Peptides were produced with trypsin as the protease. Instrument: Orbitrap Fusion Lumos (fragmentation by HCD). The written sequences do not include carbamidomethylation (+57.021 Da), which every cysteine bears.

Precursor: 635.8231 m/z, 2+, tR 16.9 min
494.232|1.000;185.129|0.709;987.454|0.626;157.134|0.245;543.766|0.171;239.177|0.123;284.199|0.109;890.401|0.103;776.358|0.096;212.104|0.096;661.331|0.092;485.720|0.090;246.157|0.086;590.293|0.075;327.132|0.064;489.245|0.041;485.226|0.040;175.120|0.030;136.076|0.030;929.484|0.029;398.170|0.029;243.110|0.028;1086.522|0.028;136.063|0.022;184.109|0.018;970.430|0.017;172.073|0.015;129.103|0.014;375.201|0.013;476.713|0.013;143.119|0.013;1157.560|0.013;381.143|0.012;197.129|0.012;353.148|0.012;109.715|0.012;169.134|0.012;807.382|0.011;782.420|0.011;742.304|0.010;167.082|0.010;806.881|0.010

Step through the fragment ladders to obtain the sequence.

The uncharged mass of the precursor at m/z 635.8231 (2+) is 1269.632 Da.

y series, reading in from the C-terminus, initial value water plus a proton (19.018):
y1 175.120: +156.102 = R
y2 246.157: +71.037 = A
y3 375.201: +129.044 = E
y4 489.245: +114.044 = N
y5 590.293: +101.048 = T
y6 661.331: +71.038 = A
y7 776.358: +115.027 = D
y8 890.401: +114.043 = N
y9 987.454: +97.053 = P
y10 1086.522: +99.068 = V
y11 1157.560: +71.038 = A
Subtract the last y ion from the whole peptide (MH+): 113.08 = L/I

We read the b series from the N-terminus, starting from a proton (1.007):
b2 185.129: +184.122 = a gap that fits A + L/I (order open)
b3 284.199: +99.070 = V

The matching sequence is IAVPNDATNEAR, which has a calculated mass of 1269.631 Da. The mass differences alone cannot distinguish L from I.

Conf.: 99%
Assigned peaks:
a2 157.134
internal-VP-CO 169.134
y1 175.120
internal-PN-CO 184.109
b2 185.129
internal-VP 197.129
internal-PN 212.104
y2 246.157
b3 284.199
internal-PND 327.132
y3 375.201
internal-PNDA 398.170
y9-H2O^2 485.226
y9-NH3^2 485.720
y4 489.245
y9^2 494.232
y10^2 543.766
y5 590.293
y6 661.331
y7 776.358
y8 890.401
y9-NH3 970.430
y9 987.454
y10 1086.522
y11 1157.560